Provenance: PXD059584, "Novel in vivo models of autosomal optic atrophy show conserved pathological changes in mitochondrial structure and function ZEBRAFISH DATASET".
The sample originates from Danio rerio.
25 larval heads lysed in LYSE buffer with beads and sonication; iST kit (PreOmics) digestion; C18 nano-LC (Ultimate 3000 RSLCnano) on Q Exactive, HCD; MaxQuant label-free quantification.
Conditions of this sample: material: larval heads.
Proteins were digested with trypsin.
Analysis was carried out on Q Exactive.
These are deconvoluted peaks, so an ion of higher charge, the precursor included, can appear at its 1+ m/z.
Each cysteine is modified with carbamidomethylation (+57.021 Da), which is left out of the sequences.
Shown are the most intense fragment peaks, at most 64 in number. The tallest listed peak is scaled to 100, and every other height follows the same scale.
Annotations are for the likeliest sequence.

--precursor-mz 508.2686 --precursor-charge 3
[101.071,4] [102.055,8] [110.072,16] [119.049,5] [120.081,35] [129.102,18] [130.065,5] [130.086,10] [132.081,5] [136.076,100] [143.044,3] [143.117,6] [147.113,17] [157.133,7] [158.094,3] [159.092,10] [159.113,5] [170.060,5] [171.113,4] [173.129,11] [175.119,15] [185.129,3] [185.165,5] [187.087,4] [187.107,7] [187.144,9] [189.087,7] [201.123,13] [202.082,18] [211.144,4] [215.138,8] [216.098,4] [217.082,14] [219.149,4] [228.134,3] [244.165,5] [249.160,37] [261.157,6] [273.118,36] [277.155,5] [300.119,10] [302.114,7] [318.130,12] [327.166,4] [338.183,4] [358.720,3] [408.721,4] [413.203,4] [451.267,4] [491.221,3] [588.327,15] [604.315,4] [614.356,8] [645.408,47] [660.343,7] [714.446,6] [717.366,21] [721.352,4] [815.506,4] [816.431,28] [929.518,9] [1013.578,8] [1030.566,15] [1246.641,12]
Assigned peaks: y1 +R at 175.119, y2 +Y at 338.183, y3 +L at 451.267, y4 +H at 588.327, y5 +E at 717.366, y6 +V at 816.431, y6 2+ at 408.721, y7 +I at 929.518, y8 +T at 1030.566, y10 +SE at 1246.641, b2 +YL at 277.155, y1-NH3 at 158.094, a2 at 249.160, int SET-H2O at 300.119, int SET at 318.130, Imm-E at 102.055, Imm-H at 110.072, Imm-Y at 136.076
Top candidate: YLSETIVEHLYR
Posterior probability: 99%
PTMs: none
Precursor mass error: +0.8 ppm
Intensity explained: 44%
Backbone bonds with an ion: 9 of 11
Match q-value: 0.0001
Species: Danio rerio
Precursor neutral mass: 1521.784 Da